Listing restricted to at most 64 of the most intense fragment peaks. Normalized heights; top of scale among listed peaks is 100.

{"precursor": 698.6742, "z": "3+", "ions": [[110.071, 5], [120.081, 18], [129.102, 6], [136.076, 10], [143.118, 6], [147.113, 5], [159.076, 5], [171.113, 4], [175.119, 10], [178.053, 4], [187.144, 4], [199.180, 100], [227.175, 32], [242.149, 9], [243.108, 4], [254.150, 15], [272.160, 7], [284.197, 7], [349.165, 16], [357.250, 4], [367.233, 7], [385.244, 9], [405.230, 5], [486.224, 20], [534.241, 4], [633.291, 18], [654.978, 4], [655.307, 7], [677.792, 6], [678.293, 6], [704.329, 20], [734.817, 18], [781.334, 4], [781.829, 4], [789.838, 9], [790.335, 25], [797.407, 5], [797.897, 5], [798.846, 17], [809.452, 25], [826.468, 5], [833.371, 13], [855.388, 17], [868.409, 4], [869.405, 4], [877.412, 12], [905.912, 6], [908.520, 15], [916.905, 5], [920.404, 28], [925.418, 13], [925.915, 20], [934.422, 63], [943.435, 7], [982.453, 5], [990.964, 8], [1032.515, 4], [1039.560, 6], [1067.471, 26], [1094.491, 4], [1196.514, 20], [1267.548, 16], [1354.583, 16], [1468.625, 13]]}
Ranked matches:
1. IIGTLQNSAEFSEAFHC(+71.04)R 0.90
PTMs: propionamide on C17
Formula: C91H140N26O29S
Precursor mass error: +0.4 ppm
Cleavages seen: 17 of 17
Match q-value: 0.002
Protein match: Neprilysin (MME, P08473)
Organism: Homo sapiens
Order not shown by the fragments: none
Marked peaks:
* 110.071 = imm(H)
* 120.081 = imm(F)
* 143.118 = int. IG-28
* 159.076 = int. GT
* 171.113 = int. IG
* 175.119 = y1
* 199.180 = a2
* 227.175 = b2
* 242.149 = int. LQ
* 243.108 = int. QN
* 254.150 = int. IGT-18
* 272.160 = int. IGT
* 284.197 = b3
* 349.165 = y2
* 357.250 = a4
* 367.233 = b4-18
* 385.244 = b4
* 486.224 = y3
* 534.241 = y8(2+)
* 633.291 = y4
* 677.792 = y11(2+)
* 678.293 = y11(2+) isotope
* 704.329 = y5
* 734.817 = y12(2+)
* 789.838 = y13-18(2+)
* 790.335 = y13-17(2+)
* 798.846 = y13(2+)
* 809.452 = b8-18
* 833.371 = y6
* 855.388 = y14(2+)
* 905.912 = y15(2+)
* 920.404 = y7
* 925.418 = y16-18(2+)
* 925.915 = y16-17(2+)
* 934.422 = y16(2+)
* 982.453 = y17-17(2+)
* 990.964 = y17(2+)
* 1067.471 = y8
* 1196.514 = y9
* 1267.548 = y10
* 1354.583 = y11
* 1468.625 = y12

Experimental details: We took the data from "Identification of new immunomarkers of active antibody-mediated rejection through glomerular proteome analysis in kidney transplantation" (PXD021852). The sample comes from Homo sapiens. The sample: material: laser-microdissected glomeruli from FFPE kidney allograft biopsy. Protein digestion was performed with trypsin. What were the spectra measured on? Orbitrap Fusion Lumos.